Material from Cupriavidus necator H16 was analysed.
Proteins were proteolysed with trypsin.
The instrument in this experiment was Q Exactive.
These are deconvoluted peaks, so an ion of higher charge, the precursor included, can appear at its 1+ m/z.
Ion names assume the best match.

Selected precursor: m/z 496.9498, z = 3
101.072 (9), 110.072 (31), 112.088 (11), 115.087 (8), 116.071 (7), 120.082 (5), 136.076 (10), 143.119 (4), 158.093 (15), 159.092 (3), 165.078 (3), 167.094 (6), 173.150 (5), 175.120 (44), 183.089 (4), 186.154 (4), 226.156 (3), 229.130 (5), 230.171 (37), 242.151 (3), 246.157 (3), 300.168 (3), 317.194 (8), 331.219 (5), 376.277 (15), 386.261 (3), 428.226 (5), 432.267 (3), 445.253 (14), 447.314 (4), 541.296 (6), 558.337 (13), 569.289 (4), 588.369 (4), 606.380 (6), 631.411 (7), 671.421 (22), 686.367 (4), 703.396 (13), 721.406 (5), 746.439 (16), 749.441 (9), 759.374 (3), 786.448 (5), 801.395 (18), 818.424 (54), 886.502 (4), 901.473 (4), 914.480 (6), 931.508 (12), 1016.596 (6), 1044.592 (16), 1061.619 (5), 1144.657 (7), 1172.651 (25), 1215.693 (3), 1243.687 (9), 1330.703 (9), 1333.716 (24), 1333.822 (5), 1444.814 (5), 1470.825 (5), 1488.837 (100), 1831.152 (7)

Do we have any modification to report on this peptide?
Yes, it has a TMT 6/10/11-plex tag on the N-terminus.

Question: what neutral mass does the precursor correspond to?
1487.828 Da = 3 × (m/z − 1.00728).

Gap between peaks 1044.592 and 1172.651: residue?
Peak-to-peak difference 128.059; matches glutamine (Q), residue mass 128.059.

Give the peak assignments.
175.120: y1+, 246.157: y2+, 317.194: y3+, 445.253: y4+, 558.337: y5+, 671.421: y6+, 786.448: y7+, 901.473: y8+, 331.219: b1+, 432.267: b2+, 588.369: b3+, 703.396: b4+, 818.424: b5+, 931.508: b6+, 1044.592: b7+, 1172.651: b8+, 1243.687: b9+, 158.093: y1-NH3+, 229.130: y2-NH3+, 300.168: y3-NH3+, 428.226: y4-NH3+, 686.367: b4-NH3+, 801.395: b5-NH3+, 914.480: b6-NH3+, 1016.596: a7+, 1144.657: a8+, 1215.693: a9+, 1488.837: p+, 242.151: int(LQ), 101.072: immonium Q, 112.088: immonium R-NH3, 230.171: whole tag

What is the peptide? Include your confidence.
  (tmt)-TTRDDLLQAAR [near certain, 99%]